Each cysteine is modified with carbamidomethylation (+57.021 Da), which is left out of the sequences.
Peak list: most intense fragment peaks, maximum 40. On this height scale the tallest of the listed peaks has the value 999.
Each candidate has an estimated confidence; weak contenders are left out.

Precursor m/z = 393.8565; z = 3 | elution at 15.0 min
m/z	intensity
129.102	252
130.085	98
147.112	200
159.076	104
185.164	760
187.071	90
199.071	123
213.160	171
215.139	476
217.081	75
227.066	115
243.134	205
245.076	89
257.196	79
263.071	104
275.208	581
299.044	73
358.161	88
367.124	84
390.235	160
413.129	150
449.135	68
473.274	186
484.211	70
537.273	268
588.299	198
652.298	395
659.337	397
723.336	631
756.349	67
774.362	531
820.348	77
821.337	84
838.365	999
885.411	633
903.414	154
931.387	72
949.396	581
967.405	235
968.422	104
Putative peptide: VLEDADM[+15.9949]N[+0.9840]KK - confident, 99%
Modifications: oxidation on M7 and deamidation on N8
Elemental formula: C48H82N12O20S
Monoisotopic mass: 1178.5489 Da
From protein: Endoplasmic reticulum chaperone BiP (Hsc70-3, P29844)
Position in protein: 345-354
Organism: Drosophila melanogaster
Observed mass: 1178.548 Da
Assignments: 129.102 -> y1-H2O; 130.085 -> y1-NH3; 147.112 -> y1; 159.076 -> internal-DA-CO; 185.164 -> a2; 187.071 -> internal-DA; 213.160 -> b2; 215.139 -> internal-LE-CO; 217.081 -> internal-ED-CO; 227.066 -> internal-ED-H2O; 243.134 -> internal-LE; 245.076 -> internal-ED; 257.196 -> y2-H2O; 263.071 -> internal-DM[+15.9949]; 275.208 -> y2; 358.161 -> internal-LED; 390.235 -> y3; 449.135 -> internal-DADM[+15.9949]; 473.274 -> y4-CH4SO; 484.211 -> y8^2+; 537.273 -> y4; 588.299 -> y5-CH4SO; 652.298 -> y5; 659.337 -> y6-CH4SO; 723.336 -> y6; 774.362 -> y7-CH4SO; 820.348 -> y7-H2O; 821.337 -> y7-NH3; 838.365 -> y7; 949.396 -> y8-H2O; 967.405 -> y8

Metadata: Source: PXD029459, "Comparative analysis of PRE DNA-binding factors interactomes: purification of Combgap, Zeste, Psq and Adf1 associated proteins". Taxonomy: Drosophila melanogaster. Sample conditions: strain: S2 cells; material: nuclear extract; extract: immunoprecipitation eluate. The peptides result from digestion with trypsin. MS instrument: Orbitrap Fusion Lumos.